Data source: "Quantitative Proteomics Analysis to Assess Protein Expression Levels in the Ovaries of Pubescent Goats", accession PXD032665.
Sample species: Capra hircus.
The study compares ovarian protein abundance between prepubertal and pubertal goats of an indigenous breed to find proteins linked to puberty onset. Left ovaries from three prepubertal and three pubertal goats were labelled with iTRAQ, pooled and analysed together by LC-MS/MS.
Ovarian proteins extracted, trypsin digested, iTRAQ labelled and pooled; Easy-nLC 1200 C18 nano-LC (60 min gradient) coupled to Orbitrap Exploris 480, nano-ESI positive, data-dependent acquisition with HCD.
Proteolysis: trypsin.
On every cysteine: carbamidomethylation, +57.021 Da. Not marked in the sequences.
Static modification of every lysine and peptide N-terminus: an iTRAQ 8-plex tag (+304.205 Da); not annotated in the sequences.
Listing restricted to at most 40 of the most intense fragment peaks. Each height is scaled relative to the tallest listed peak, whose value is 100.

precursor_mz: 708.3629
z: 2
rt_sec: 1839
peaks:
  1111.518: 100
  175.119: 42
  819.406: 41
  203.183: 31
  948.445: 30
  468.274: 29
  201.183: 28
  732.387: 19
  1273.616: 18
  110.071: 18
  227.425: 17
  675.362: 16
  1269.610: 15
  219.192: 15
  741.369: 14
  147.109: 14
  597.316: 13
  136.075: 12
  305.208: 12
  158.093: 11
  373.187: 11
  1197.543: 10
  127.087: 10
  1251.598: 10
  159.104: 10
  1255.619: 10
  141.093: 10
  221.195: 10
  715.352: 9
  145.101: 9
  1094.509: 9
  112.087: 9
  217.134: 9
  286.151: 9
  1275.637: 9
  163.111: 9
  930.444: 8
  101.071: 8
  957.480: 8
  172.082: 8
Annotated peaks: 175.119 = y1, 819.406 = y7, 948.445 = y8, 468.274 = b1, 732.387 = y6, 675.362 = y5, 741.369 = b4, 597.316 = b2, 136.075 = immonium Y, 158.093 = y1-NH3, 373.187 = internal-PFQ, 715.352 = y6-NH3, 112.087 = immonium R-NH3, 286.151 = y2-NH3, 930.444 = y8-H2O, 101.071 = immonium Q
Matches:
* YESGPFQQR: 0.99
PTMs: only the fixed ones | Elemental formula: C56[13C]7H94N17[15N]O19 | Monoisotopic mass: 1414.7148 Da | Matched intensity: 42% | Bonds covered: 5 of 8 | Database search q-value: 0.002 | Measured neutral mass: 1414.711 Da